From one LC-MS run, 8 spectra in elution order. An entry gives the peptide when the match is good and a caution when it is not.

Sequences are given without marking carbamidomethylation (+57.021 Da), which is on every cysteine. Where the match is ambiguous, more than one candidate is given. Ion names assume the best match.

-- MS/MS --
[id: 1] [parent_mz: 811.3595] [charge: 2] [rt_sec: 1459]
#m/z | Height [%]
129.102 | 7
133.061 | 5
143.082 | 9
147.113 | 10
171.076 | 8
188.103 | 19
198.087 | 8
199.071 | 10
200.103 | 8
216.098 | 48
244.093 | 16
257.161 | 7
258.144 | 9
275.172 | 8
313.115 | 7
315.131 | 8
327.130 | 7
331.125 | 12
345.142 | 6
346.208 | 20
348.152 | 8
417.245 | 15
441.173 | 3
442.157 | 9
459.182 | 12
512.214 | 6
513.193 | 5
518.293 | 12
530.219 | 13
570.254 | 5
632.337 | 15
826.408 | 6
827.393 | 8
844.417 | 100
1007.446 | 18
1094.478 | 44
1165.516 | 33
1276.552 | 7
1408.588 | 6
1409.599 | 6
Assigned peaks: 129.10 = y1-H2O, 143.08 = internal AA, 147.11 = y1, 188.10 = a2, 198.09 = b2-H2O, 199.07 = b2-NH3, 200.10 = internal QA, 216.10 = b2, 244.09 = internal DQ, 257.16 = y2-H2O, 258.14 = y2-NH3, 275.17 = y2, 313.12 = b3-H2O, 315.13 = internal DQA, 327.13 = internal PDN, 331.13 = b3, 345.14 = internal TDQ, 346.21 = y3, 417.25 = y4, 441.17 = b4-H2O, 442.16 = b4-NH3, 459.18 = b4, 512.21 = b5-H2O, 513.19 = b5-NH3, 518.29 = y5, 530.22 = b5, 570.25 = internal PDNTAA, 632.34 = y6, 826.41 = y8-H2O, 827.39 = y8-NH3, 844.42 = y8
Best match: NTDQATM[+15.9949]PDNTAAQK
Assignment confidence: near certain, 99%
Chemical formula: C63H104N20O28S; Bond coverage: 11 of 14

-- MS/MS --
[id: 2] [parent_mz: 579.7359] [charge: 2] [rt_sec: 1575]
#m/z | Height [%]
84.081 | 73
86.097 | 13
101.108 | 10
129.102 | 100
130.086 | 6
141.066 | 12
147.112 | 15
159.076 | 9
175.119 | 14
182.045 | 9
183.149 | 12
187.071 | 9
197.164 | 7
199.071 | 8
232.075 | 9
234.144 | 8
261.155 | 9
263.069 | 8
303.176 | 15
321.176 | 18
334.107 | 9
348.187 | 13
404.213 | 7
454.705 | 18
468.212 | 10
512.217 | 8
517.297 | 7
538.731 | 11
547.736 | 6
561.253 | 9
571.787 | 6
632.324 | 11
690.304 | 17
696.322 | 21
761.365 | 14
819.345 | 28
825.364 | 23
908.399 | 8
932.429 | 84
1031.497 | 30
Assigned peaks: 84.08 = imm K-NH3, 86.10 = imm L/I, 101.11 = imm K, 129.10 = y1-H2O, 130.09 = y1-NH3, 147.11 = y1, 159.08 = a2, 187.07 = b2, 234.14 = y2, 321.18 = y3, 334.11 = b3, 404.21 = y4-CH4SO, 468.21 = y4, 517.30 = y5-CH4SO, 547.74 = precursor-CH4SO^2+, 632.32 = y6-CH4SO, 696.32 = y6, 761.37 = y7-CH4SO, 825.36 = y7, 908.40 = y8-CH4SO
Best match: ADM[+15.9949]EDLM[+15.9949]SSK
Assignment confidence: near certain, 99%
Chemical formula: C44H75N11O21S2; Bond coverage: 7 of 9
Probably co-isolated: KVLEEEEQR (2+), giving 175.12 = y1, 303.18 = y2, 690.30 = y5, 819.35 = y6, 932.43 = y7, 1031.50 = y8

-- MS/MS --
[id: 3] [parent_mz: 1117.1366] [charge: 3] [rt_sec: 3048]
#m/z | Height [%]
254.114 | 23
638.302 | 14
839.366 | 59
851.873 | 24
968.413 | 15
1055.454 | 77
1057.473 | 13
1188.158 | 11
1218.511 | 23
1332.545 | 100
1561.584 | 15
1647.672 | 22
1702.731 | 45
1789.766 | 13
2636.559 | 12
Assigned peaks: 638.30 = y6, 839.37 = y8, 851.87 = y16^2+, 968.41 = y9, 1055.45 = y10, 1218.51 = y11, 1332.55 = y12, 1647.67 = b18, 1702.73 = y16, 1789.77 = y17
Best match: YPAPSSSSSSSSSSSSSSPSSVNYSESNSTDSTK
Assignment confidence: toss-up, 60%

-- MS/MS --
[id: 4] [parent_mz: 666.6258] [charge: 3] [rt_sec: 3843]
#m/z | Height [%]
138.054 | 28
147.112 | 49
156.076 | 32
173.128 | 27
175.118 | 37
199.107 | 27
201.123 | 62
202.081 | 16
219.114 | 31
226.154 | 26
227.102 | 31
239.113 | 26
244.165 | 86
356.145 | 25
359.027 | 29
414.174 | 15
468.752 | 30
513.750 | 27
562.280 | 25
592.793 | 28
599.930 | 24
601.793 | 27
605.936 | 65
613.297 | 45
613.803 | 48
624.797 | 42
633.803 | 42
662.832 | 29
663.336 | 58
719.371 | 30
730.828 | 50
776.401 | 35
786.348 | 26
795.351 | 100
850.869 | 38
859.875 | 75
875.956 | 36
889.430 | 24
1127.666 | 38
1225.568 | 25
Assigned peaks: 175.12 = y1, 356.15 = internal PEE, 592.79 = y9-H2O^2+, 601.79 = y9^2+, 605.94 = y14^3+, 730.83 = y11^2+, 786.35 = y12-H2O^2+, 795.35 = y12^2+, 850.87 = y13-H2O^2+, 859.88 = y13^2+
Best match: [-17.0265]-QAPEEEEEREEEQLNR
Assignment confidence: very likely, 90%
Chemical formula: C80H124N24O36; Bond coverage: 6 of 15

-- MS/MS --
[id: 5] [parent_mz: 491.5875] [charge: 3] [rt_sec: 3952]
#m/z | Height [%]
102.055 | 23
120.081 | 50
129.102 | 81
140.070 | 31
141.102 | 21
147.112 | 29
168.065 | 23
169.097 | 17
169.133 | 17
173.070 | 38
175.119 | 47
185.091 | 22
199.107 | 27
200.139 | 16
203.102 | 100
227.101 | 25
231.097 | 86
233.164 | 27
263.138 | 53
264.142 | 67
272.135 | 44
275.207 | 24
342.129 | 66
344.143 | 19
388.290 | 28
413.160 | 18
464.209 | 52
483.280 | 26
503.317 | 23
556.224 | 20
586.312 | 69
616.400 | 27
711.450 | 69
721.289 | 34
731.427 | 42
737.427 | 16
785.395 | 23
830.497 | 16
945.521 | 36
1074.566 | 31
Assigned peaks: 102.06 = imm E, 129.10 = y1-H2O, 147.11 = y1, 203.10 = a2, 231.10 = b2, 275.21 = y2, 342.13 = internal PED, 344.14 = internal EDV, 388.29 = y3, 503.32 = y4, 556.22 = internal PEDVD, 586.31 = y10^2+, 616.40 = y5, 731.43 = y6, 830.50 = y7, 945.52 = y8, 1074.57 = y9
Best match: TEAPEDVDLDLKK
Assignment confidence: near certain, 99%
Chemical formula: C63H105N15O25; Bond coverage: 11 of 12

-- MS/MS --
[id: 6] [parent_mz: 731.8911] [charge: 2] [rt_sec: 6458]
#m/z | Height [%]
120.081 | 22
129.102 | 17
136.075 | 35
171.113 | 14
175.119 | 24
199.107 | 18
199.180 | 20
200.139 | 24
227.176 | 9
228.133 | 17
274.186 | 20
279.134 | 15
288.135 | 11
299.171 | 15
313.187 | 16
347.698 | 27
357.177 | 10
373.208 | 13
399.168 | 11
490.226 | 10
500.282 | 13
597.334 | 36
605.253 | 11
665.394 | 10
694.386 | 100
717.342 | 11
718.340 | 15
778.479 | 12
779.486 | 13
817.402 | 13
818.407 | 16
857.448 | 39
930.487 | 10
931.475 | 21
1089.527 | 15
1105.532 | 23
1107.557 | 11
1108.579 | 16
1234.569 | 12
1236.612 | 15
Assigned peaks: 120.08 = imm F, 129.10 = y1-H2O, 199.18 = a2, 227.18 = b2, 373.21 = y3, 717.34 = y6, 931.48 = y8, 1236.61 = y11
Best match: LLFSATLTQDPEK
Assignment confidence: very likely, 90%
Chemical formula: C66H107N15O22; Bond coverage: 4 of 12
Probably co-isolated: EDPTPSKPVVGIIYPPPEVR (3+), giving 175.12 = y1, 274.19 = y2, 500.28 = y4, 597.33 = y5, 694.39 = y6, 857.45 = y7

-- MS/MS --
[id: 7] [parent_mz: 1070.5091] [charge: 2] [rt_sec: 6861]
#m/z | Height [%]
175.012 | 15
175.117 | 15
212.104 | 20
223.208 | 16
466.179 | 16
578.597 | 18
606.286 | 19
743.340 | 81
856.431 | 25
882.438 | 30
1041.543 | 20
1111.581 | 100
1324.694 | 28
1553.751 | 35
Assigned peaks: 175.12 = y1, 606.29 = y5, 743.34 = y6, 856.43 = y7, 882.44 = y16^2+, 1111.58 = y10, 1324.69 = y12, 1553.75 = y14
Best match: NM[+15.9949]DPLNDNVAALLHQSTDR
Assignment confidence: very likely, 90%
Chemical formula: C87H142N28O33S; Bond coverage: 8 of 18

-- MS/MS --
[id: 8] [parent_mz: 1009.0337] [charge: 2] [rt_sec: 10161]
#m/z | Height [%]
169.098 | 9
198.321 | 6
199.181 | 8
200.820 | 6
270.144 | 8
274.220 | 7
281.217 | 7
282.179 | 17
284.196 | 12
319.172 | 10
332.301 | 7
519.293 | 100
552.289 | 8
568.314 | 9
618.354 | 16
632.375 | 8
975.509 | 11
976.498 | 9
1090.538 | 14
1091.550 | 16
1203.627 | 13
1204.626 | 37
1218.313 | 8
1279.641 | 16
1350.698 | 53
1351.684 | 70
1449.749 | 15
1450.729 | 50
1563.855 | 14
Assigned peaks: 270.14 = internal TPA, 282.18 = internal PAL, 284.20 = internal ALV, 319.17 = y3, 568.31 = b6, 618.35 = y6, 975.51 = y9, 1090.54 = y10, 1091.55 = y10 13C, 1203.63 = y11, 1350.70 = y12, 1449.75 = y13
Best match: ANTPALVFLDEIDSVLGSR
Assignment confidence: very likely, 90%
Chemical formula: C89H145N23O30; Bond coverage: 7 of 18

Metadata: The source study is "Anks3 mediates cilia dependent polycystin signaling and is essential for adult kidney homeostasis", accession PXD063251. Sample: Mus musculus. Conditions of this sample: strain: Pkd1 flox/flox; Pax8rtTA; TetOCre; material: primary kidney cell culture; extract: anti-Anks3 immunoprecipitate, 75 kDa gel band. Protein digestion was performed with trypsin. Mass spectrometer: Q Exactive Plus.